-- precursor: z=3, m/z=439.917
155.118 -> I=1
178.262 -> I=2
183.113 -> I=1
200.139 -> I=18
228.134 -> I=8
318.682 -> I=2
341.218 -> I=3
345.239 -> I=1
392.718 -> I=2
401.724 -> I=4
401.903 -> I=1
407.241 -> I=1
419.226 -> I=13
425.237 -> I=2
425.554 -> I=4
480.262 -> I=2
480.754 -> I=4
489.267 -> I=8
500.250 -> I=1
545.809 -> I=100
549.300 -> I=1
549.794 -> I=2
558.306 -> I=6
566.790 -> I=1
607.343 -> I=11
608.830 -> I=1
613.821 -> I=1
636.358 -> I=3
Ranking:
#1 NIIQNVPVHQR (prob. 0.90)
Chemical formula: C57H96N20O16; Monoisotopic mass: 1316.7313 Da; Share of listed intensity explained: 72%; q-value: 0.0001; Protein match: Protein furry homolog-like (FRYL, O94915); Neutral mass: 1316.729 Da; Residues whose order the peaks leave open: N5-V6, P7-R11
Identified fragments:
155.118 -> I=1 n/a
178.262 -> I=2 n/a
183.113 -> I=1 n/a
200.139 -> I=18 a2
228.134 -> I=8 b2
318.682 -> I=2 y5 2+
341.218 -> I=3 b3
345.239 -> I=1 n/a
392.718 -> I=2 n/a
401.724 -> I=4 n/a
401.903 -> I=1 y10 3+
407.241 -> I=1 n/a
419.226 -> I=13 n/a
425.237 -> I=2 y7 2+
425.554 -> I=4 n/a
480.262 -> I=2 n/a
480.754 -> I=4 y8-NH3 2+
489.267 -> I=8 y8 2+
500.250 -> I=1 n/a
545.809 -> I=100 y9 2+
549.300 -> I=1 n/a
549.794 -> I=2 n/a
558.306 -> I=6 n/a
566.790 -> I=1 n/a
607.343 -> I=11 n/a
608.830 -> I=1 n/a
613.821 -> I=1 n/a
636.358 -> I=3 y5

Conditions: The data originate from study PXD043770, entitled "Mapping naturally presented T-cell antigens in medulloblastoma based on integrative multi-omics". The specimen is from Homo sapiens. Recorded for this sample: material: brain tumor tissue; clinical group: medulloblastoma; extract: HLA class I immunoprecipitation (W6/32). Protease digestion: not performed. These are CID spectra acquired on Orbitrap Fusion Lumos.